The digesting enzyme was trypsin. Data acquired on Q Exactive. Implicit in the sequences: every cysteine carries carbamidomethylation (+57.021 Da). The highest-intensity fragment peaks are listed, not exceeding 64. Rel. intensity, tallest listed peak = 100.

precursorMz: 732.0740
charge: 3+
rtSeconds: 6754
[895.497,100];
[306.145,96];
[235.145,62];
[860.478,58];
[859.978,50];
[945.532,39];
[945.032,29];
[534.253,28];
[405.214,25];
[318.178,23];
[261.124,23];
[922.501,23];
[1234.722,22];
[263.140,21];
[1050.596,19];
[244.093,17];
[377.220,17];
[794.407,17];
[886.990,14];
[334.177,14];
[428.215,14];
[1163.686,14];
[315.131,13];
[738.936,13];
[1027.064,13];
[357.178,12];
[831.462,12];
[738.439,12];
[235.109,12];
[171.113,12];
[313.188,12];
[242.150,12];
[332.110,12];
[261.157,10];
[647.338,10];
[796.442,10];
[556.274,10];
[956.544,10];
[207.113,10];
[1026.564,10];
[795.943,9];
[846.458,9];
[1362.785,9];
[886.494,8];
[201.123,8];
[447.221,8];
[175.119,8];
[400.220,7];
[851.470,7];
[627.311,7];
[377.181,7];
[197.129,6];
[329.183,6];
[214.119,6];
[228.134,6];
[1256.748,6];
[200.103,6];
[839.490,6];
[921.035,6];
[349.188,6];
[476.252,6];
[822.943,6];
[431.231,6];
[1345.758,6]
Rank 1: AAYVAGADLQALKKFISEGNK, probability 99%
PTMs: none | Calculated mass: 2193.1794 Da | Precursor mass error: +9.5 ppm | Cleavages seen: 18 of 20 | Stretches of unproven order: N20-K21
Fragment ions: y2 261.157, y3 318.178, y4 447.221, y5 534.253, y6 647.338, y7 794.407, y8 922.501, y9 1050.596, y10 1163.686, y11 1234.722, y12 1362.785, y13²⁺ 738.439, y14²⁺ 795.943, y15²⁺ 831.462, y16²⁺ 859.978, y17²⁺ 895.497, y18²⁺ 945.032, y19²⁺ 1026.564, b3 306.145, b4 405.214, b5 476.252, y12-NH3 1345.758, y16-NH3²⁺ 851.470, y17-H2O²⁺ 886.494, y17-NH3²⁺ 886.990, a4 377.220, internal VA 171.113, internal QA 200.103, internal IS 201.123, internal AY-CO 207.113, internal VAG 228.134, internal AY 235.109, internal YV-CO 235.145, internal LQ 242.150, internal GAD 244.093, internal YV 263.140, internal LQA 313.188, internal AGAD 315.131, internal AYV 334.177, internal DLQ 357.178, internal ADLQ 428.215, y13²⁺ iso1 738.936, y14²⁺ iso1 796.442, y16²⁺ iso1 860.478, y18²⁺ iso1 945.532, y19²⁺ iso1 1027.064